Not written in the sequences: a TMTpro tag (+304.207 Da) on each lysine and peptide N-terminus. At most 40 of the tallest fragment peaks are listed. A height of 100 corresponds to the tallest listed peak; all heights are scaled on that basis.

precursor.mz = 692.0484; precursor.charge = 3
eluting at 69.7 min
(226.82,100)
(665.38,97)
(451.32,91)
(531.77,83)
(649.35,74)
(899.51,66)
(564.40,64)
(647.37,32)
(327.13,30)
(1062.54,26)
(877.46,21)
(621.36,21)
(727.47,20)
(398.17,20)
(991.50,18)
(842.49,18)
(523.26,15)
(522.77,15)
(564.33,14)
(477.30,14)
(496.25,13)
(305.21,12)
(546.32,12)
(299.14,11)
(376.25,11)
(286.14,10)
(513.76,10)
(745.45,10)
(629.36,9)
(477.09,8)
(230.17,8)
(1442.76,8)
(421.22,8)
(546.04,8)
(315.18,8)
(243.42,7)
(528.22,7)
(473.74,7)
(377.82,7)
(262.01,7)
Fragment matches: [(286.14, "internal STP"), (305.21, "tag ion"), (327.13, "internal PDN"), (376.25, "b1"), (398.17, "internal PDNA"), (451.32, "y1"), (477.30, "b2"), (546.32, "b3-H2O"), (564.33, "b3"), (564.40, "y2"), (647.37, "b4-H2O"), (665.38, "b4"), (727.47, "y3"), (842.49, "y4"), (877.46, "b6"), (899.51, "y5"), (991.50, "b7"), (1062.54, "b8")]
Peptide matches:
1) ATSTPDNAIGDYLK, 99%
Mods: only the fixed ones | Error: -0.3 ppm | Cleavages seen: 12 of 13 | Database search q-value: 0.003 | From protein: S1 motif domain-containing protein (Bd0954, Q6MPA5) | Protein positions: 263-276 | Organism: Bdellovibrio bacteriovorus | Precursor neutral mass: 2073.123 Da

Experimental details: The digestion used trypsin. Run on Orbitrap Fusion Lumos.